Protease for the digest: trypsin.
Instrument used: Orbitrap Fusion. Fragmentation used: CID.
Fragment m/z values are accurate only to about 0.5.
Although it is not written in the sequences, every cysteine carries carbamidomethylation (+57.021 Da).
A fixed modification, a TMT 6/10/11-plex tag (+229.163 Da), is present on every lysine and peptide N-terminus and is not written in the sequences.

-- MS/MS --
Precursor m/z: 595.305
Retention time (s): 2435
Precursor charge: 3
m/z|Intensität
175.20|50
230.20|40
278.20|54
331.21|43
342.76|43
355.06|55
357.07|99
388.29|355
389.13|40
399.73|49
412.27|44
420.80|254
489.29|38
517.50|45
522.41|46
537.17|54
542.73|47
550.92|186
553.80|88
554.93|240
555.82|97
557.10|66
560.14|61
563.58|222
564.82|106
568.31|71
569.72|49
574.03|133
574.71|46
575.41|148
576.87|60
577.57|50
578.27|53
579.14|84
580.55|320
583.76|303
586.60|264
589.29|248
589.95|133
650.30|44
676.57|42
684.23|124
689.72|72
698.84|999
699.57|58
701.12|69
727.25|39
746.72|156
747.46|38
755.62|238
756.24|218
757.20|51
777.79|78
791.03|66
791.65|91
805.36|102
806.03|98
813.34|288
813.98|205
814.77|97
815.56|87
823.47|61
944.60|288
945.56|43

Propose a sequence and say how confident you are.
TSHERPTGWDNVR 0.99

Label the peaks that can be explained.
y(1)+ at 175.20, b(1)+ at 331.21, b(4)++ at 342.76, y(3)+ at 388.29, y(3)+ M+1 at 389.13, b(5)++ at 420.80, y(9)++ at 550.92, y(11)++ or b(4)+ at 684.23, b(10)++ at 698.84, b(11)++ at 756.24, b(12)++ at 805.36, b(5)-NH3+ at 823.47, y(8)+ at 944.60, y(8)+ M+1 at 945.56

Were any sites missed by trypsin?
Missed sites: 0.

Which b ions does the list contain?
b1, b4, b5, b10, b11 and b12.

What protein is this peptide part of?
dolichyl-diphosphooligosaccharide--protein glycotransferase (PAPYR_2101, A0ABQ8UQT7), residues 1513 to 1525.

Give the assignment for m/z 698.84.
m/z 698.84 = b(10)++; the first 10 residues (TSHERPTGWD), charge 2+.